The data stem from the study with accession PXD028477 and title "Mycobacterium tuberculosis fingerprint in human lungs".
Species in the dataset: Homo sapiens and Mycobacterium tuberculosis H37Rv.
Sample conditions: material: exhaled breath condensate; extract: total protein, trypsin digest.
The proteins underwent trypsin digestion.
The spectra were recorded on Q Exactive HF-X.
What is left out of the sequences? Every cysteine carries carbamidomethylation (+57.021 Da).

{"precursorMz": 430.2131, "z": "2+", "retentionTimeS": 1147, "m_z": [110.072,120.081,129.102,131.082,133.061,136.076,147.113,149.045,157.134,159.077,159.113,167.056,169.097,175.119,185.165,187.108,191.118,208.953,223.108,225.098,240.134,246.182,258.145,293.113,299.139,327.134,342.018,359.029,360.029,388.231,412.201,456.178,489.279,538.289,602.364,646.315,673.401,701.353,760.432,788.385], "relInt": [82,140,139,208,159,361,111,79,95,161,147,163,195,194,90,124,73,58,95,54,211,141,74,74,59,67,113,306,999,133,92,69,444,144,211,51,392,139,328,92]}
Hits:
- ASYYEVK (confidence 85%)
Molecular formula: C40H58N8O13
Theoretical neutral mass: 858.4123 Da
Mass error: -0.8 ppm
Share of listed intensity explained: 22%
Bonds covered: 5 of 6
From protein: Alanine and proline-rich secreted protein Apa (apa, P9WIR7)
Residues: 221-227
Taxon: Mycobacterium tuberculosis
Specificity: one end was not made by the enzyme
Ions assigned: 129.102 -> y1-H2O, 131.082 -> a2, 136.076 -> Imm-Y, 147.113 -> y1, 159.077 -> b2, 246.182 -> y2, 538.289 -> y4, 701.353 -> y5, 788.385 -> y6